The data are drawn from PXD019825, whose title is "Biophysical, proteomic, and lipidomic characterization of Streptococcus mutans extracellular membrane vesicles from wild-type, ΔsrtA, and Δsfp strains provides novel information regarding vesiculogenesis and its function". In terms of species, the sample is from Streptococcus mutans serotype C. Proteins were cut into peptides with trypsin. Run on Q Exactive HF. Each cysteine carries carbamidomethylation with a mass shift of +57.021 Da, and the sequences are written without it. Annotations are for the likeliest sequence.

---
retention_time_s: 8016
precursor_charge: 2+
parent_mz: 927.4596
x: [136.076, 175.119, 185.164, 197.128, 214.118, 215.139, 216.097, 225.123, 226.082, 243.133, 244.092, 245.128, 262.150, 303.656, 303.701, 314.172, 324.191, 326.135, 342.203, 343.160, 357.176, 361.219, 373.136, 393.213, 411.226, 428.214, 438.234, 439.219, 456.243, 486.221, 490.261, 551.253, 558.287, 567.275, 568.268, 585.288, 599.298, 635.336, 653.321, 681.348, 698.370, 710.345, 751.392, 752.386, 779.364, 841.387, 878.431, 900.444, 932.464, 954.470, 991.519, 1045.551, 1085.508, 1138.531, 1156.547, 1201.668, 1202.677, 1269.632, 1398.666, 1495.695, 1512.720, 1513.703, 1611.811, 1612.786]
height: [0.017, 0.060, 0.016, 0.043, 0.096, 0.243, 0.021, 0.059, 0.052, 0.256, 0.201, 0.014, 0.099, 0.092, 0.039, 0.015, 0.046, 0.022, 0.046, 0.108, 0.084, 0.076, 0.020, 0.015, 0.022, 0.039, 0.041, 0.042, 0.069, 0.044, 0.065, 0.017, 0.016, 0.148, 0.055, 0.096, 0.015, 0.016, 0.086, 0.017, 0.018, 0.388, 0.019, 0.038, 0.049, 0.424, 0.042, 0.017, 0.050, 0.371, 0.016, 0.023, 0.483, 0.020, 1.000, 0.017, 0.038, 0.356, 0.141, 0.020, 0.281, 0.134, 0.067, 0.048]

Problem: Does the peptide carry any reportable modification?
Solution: Modifications to report: none.

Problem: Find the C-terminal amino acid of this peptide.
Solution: That is arginine (R).

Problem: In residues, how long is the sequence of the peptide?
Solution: Residue count: 16.

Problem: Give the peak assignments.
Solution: 175.119 y1, 262.150 y2, 361.219 y3, 490.261 y4, 653.321 y5, 710.345 y6, 841.387 y7, 954.470 y8, 1085.508 y9, 1156.547 y10, 1269.632 y11, 1398.666 y12, 1512.720 y13, 243.133 b2, 342.203 b3, 456.243 b4, 585.288 b5, 698.370 b6, 900.444 b8, 1138.531 y10-H2O, 1495.695 y13-NH3, 225.123 b2-H2O, 324.191 b3-H2O, 438.234 b4-H2O, 439.219 b4-NH3, 567.275 b5-H2O, 681.348 b6-NH3, 751.392 b7-H2O, 752.386 b7-NH3, 215.139 a2, 214.118 int. VN, 216.097 int. NE-CO, 226.082 int. NE-H2O, 244.092 int. NE, 314.172 int. EIA, 343.160 int. VNE, 357.176 int. NEI, 428.214 int. NEIA, 136.076 Imm-Y

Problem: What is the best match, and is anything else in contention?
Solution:
1. ELVNEIAMLMGYEVSR | 99%

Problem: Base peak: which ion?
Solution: The peak at m/z 1156.547 belongs to y10, i.e. the last 10 residues (AMLMGYEVSR), charge 1+.

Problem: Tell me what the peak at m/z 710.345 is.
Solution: Peak m/z 710.345 -> y6: the last 6 residues (GYEVSR), charge 1+.